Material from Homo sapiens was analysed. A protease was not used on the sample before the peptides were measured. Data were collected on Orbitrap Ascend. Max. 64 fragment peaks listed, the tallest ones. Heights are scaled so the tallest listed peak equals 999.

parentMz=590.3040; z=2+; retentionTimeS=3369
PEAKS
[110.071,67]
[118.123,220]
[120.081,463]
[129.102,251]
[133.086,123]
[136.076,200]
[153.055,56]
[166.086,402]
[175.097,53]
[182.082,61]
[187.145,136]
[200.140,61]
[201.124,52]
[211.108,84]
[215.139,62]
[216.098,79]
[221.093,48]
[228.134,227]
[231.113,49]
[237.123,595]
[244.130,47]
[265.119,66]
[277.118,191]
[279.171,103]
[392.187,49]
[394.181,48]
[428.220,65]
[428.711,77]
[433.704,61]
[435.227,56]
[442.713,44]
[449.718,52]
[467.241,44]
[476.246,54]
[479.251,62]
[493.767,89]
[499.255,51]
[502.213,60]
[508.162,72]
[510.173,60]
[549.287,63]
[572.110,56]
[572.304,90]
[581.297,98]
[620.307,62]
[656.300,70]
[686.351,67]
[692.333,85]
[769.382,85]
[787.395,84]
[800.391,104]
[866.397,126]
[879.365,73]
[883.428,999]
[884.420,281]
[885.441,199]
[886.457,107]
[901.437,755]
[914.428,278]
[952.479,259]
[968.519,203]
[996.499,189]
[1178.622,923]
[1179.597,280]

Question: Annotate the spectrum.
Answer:
120.081 → imm. F
166.086 → y1
187.145 → TL-CO internal
200.140 → a2
211.108 → b2-NH3
215.139 → TL internal
216.098 → NT internal
228.134 → b2
244.130 → DK internal
279.171 → y2
392.187 → b7-NH3++
442.713 → b8-NH3++
476.246 → y4-H2O
499.255 → b9-NH3++
581.297 → precursor-H2O++
686.351 → b6
692.333 → y6-NH3
800.391 → b7
883.428 → b8-H2O
884.420 → b8-NH3
901.437 → b8
952.479 → y8
1179.597 → precursor

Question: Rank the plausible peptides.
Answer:
- VQDKNTNTLF (prob. 99%)

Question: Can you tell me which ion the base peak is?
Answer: m/z: 883.428 | Ion: b8-H2O | Description: the first 8 residues (VQDKNTNT), charge 1+ after loss of water

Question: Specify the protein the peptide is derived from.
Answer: DNA-binding protein SATB1 (SATB1, Q01826), residues 732 to 741.